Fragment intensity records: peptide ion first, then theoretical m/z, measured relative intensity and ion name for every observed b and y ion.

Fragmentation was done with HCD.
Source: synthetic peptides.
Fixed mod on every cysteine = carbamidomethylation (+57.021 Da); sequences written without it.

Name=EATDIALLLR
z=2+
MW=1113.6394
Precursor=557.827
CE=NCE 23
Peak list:
985.60[0.01] y9
940.53[0.01] b9
914.57[0.22] y8
827.45[0.03] b8
813.52[0.16] y7
714.37[0.03] b7
698.49[0.18] y6
601.28[0.05] b6
585.41[1.00] y5
530.25[0.11] b5
514.37[0.37] y4
493.31[0.01] y9^2
457.79[0.09] y8^2
417.16[0.07] b4
407.26[0.01] y7^2
401.29[0.35] y3
349.75[0.01] y6^2
302.13[0.04] b3
288.20[0.20] y2
201.09[0.12] b2
175.12[0.07] y1

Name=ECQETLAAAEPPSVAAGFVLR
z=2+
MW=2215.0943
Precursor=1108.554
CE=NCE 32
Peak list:
1669.93[0.03] y17
1568.88[0.06] y16
1455.80[0.22] y15
1384.76[0.23] y14
1313.72[0.28] y13
1242.68[0.21] y12
1113.64[1.00] y11
1016.59[0.05] y10
974.42[0.02] b9
903.39[0.03] b8
832.35[0.04] b7
761.31[0.02] b6
733.44[0.05] y7
662.40[0.03] y6
648.23[0.02] b5
591.36[0.03] y5
557.32[0.02] y11^2
547.18[0.04] b4
534.34[0.01] y4
418.14[0.10] b3
387.27[0.02] y3
290.08[0.03] b2
288.20[0.01] y2
175.12[0.03] y1

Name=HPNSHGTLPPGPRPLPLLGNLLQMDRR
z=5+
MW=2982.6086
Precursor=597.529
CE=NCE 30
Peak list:
844.41[0.08] b8
818.47[0.04] y14^2
804.46[0.22] y22^3
785.45[0.08] y21^3
751.77[0.10] y20^3
731.32[0.03] b7
714.08[1.00] y19^3
713.40[0.11] y12^2
705.35[0.03] y5
681.73[0.47] y18^3
649.38[0.03] y17^3
608.33[0.04] y10^2
590.33[0.01] b17^3
577.29[0.01] y4
551.79[0.03] y9^2
548.27[0.01] b11^2
523.28[0.01] y8^2
471.23[0.03] b9^2
450.23[0.01] b13^3
436.19[0.03] b4
422.71[0.10] b8^2
366.16[0.28] b7^2
331.22[0.05] y2
315.64[0.11] b6^2
287.13[0.10] b5^2
235.12[0.04] b2
175.12[0.08] y1
166.11[0.28] y2^2

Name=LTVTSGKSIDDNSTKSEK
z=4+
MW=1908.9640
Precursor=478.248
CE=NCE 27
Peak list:
798.89[0.85] y15^2
748.37[0.55] y14^2
679.36[0.08] y6
612.29[0.20] y11^2
599.63[0.54] y17^3
592.33[0.08] y5
565.95[1.00] y16^3
532.93[0.55] y15^3
512.23[0.14] y9^2
499.25[0.17] y14^3
470.24[0.20] y13^3
454.72[0.16] y8^2
451.23[0.06] y12^3
397.21[0.16] y7^2
363.19[0.10] y3
215.14[0.34] b2
147.11[0.22] y1

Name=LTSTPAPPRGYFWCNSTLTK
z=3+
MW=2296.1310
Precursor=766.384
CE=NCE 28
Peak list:
1092.53[0.09] y19^2
1042.01[0.40] y18^2
998.49[0.07] y17^2
947.97[1.00] y16^2
899.44[0.11] y15^2
863.92[0.32] y14^2
823.40[0.03] y7
815.40[0.03] y13^2
403.22[0.04] b4
248.16[0.05] y2
215.14[0.26] b2
147.11[0.06] y1

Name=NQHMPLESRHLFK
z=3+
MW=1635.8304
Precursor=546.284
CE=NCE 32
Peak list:
1126.64[1.00] y9
1029.58[0.07] y8
916.50[0.20] y7
787.46[0.23] y6
745.87[0.11] b12^2
697.87[0.58] y11^2
672.34[0.24] b11^2
629.34[0.88] y10^2
615.79[0.33] b10^2
563.82[0.97] y9^2
544.32[0.07] y4
515.30[0.09] y8^2
511.21[0.28] b4
394.23[0.35] y6^2
380.17[0.54] b3
294.18[0.51] y2
243.11[0.30] b2
204.14[0.09] y3^2
147.11[0.98] y1

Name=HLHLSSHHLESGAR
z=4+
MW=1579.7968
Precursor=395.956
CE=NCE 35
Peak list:
812.42[0.17] b7
769.40[0.69] y7
675.36[0.09] b6
632.34[0.84] y6
540.76[0.34] y10^2
519.25[1.00] y5
475.24[0.10] b8^2
453.73[0.20] y8^2
444.23[0.11] y12^3
406.71[0.18] b7^2
390.21[0.98] y4
388.21[0.51] b3
385.20[0.51] y7^2
303.18[0.20] y3
251.15[0.91] b2
194.61[0.12] b3^2
175.12[0.49] y1

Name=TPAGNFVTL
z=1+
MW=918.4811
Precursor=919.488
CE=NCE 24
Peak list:
818.44[0.07] y8
788.39[0.34] b8
721.39[0.05] y7
687.35[1.00] b7
650.35[0.04] y6
593.33[0.01] y5
588.28[0.40] b6
479.29[0.01] y4
441.21[0.16] b5
332.22[0.01] y3
327.17[0.02] b4
270.14[0.01] b3
233.15[0.01] y2
199.11[0.02] b2

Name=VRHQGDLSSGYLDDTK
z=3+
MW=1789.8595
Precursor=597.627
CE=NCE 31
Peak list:
1037.51[0.07] b10
985.45[0.30] y9
898.42[0.33] y8
893.46[0.06] b8
811.38[0.31] y7
806.43[0.12] b7
772.36[0.12] b14^2
754.36[0.13] y6
693.34[0.40] b6
600.79[0.11] b11^2
591.30[0.23] y5
519.26[0.14] b10^2
490.75[0.02] b9^2
478.21[0.15] y4
447.23[0.18] b8^2
403.72[0.25] b7^2
393.24[0.10] b3
363.19[0.08] y3
347.17[1.00] b6^2
289.66[0.05] b5^2
261.15[0.06] b4^2
256.18[0.03] b2
248.16[0.18] y2
147.11[0.18] y1

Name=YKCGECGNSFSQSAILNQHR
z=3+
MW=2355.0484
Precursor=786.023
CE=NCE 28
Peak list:
1290.49[0.12] b11
1203.46[0.14] b10
1153.61[0.29] y10
1066.58[0.18] y9
1056.39[0.11] b9
1032.95[0.77] y18^2
952.94[0.23] y17^2
938.52[0.72] y8
924.43[0.05] y16^2
859.91[0.18] y15^2
855.31[0.06] b7
851.48[0.50] y7
845.35[0.07] b15^2
798.29[0.06] b6
788.81[0.13] b14^2
780.45[0.47] y6
779.89[0.04] y14^2
753.29[0.09] b13^2
709.78[0.06] b12^2
667.36[1.00] y5
650.84[0.05] y11^2
645.75[0.08] b11^2
638.26[0.10] b5
577.31[0.24] y10^2
554.28[0.71] y4
533.79[0.04] y9^2
528.70[0.12] b9^2
485.18[0.05] b8^2
469.76[0.15] y8^2
452.20[0.18] b3
440.24[0.16] y3
426.25[0.11] y7^2
390.73[0.12] y6^2
334.19[0.17] y5^2
312.18[0.16] y2
292.17[0.47] b2
277.64[0.07] y4^2
175.12[0.23] y1

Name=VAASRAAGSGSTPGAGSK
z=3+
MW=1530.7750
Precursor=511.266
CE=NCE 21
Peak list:
1016.51[0.02] b12
915.46[0.02] b11
905.43[0.02] y11
848.41[0.01] y10
828.43[0.02] b10
771.41[0.03] b9
761.38[0.04] y9
716.86[0.44] y17^2
704.36[0.04] y8
684.38[0.03] b8
681.34[1.00] y16^2
645.82[0.09] y15^2
627.36[0.02] b7
617.33[0.05] y7
602.31[0.01] y14^2
556.32[0.01] b6
516.28[0.28] y6
508.76[0.05] b12^2
458.24[0.03] b11^2
453.22[0.02] y11^2
424.71[0.01] y10^2
419.22[0.01] y5
414.72[0.03] b10^2
386.21[0.03] b9^2
352.68[0.01] y8^2
342.69[0.01] b8^2
314.18[0.03] b7^2
309.17[0.02] y7^2
258.64[0.09] y6^2
242.15[0.02] b3
171.11[0.28] b2